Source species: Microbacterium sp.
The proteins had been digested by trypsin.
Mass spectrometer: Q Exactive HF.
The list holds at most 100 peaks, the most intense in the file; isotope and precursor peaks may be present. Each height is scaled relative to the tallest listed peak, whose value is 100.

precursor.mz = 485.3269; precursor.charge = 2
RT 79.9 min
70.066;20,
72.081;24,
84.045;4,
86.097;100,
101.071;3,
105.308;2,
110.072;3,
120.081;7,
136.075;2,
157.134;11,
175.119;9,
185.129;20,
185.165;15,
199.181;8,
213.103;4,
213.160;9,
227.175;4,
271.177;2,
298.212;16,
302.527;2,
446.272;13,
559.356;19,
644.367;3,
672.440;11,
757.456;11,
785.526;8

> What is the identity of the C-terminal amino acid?
Arginine, R.

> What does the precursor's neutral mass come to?
968.639 Da, calculated as (m/z − 1.00728) × 2.

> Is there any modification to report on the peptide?
No, nothing to report.

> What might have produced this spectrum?
1. LALLIGTLR - very strong, 99%

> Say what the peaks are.
86.097 -> imm(L/I); 157.134 -> a2; 175.119 -> y1; 185.129 -> b2; 199.181 -> int LL-CO; 227.175 -> int LL; 271.177 -> y2-NH3; 298.212 -> b3; 446.272 -> y4; 559.356 -> y5; 672.440 -> y6; 785.526 -> y7